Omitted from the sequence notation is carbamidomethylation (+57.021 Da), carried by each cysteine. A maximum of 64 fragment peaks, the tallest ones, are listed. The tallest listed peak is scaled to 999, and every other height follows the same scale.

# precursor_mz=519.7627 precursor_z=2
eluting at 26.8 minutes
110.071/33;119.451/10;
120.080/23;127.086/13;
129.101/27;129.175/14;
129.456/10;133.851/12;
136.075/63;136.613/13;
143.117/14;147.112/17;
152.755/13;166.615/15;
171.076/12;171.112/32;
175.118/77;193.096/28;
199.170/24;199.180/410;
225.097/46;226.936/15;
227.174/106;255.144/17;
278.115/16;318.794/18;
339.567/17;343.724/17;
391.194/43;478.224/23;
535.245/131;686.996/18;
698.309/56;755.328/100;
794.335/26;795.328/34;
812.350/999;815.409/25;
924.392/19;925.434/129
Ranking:
#1 LLGGYGSSER	99%
Mods: none | Backbone bonds with an ion: 8 of 9 | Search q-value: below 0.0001 | Taxon: Flavobacterium johnsoniae | Observed mass: 1037.511 Da
Marked peaks:
110.071/33 unknown;119.451/10 unknown;
120.080/23 unknown;127.086/13 unknown;
129.101/27 unknown;129.175/14 unknown;
129.456/10 unknown;133.851/12 unknown;
136.075/63 imm(Y);136.613/13 unknown;
143.117/14 LG-28 internal;147.112/17 unknown;
152.755/13 unknown;166.615/15 unknown;
171.076/12 unknown;171.112/32 LG internal;
175.118/77 y(1);193.096/28 unknown;
199.170/24 unknown;199.180/410 a(2);
225.097/46 unknown;226.936/15 unknown;
227.174/106 b(2);255.144/17 unknown;
278.115/16 unknown;318.794/18 unknown;
339.567/17 unknown;343.724/17 unknown;
391.194/43 y(3);478.224/23 y(4);
535.245/131 y(5);686.996/18 unknown;
698.309/56 y(6);755.328/100 y(7);
794.335/26 y(8)-18;795.328/34 y(8)-17;
812.350/999 y(8);815.409/25 unknown;
924.392/19 unknown;925.434/129 y(9)

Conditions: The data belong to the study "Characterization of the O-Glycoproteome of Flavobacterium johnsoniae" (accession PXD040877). The sample material stems from Flavobacterium johnsoniae UW101. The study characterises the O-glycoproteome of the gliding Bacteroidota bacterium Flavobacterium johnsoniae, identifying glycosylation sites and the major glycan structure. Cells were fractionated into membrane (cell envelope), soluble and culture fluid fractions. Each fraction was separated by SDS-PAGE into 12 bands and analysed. Experimental condition: strain: UW101; extract: SDS-PAGE gel bands, trypsin digest. Proteins were subjected to digestion with trypsin. Which instrument? Orbitrap Fusion Lumos.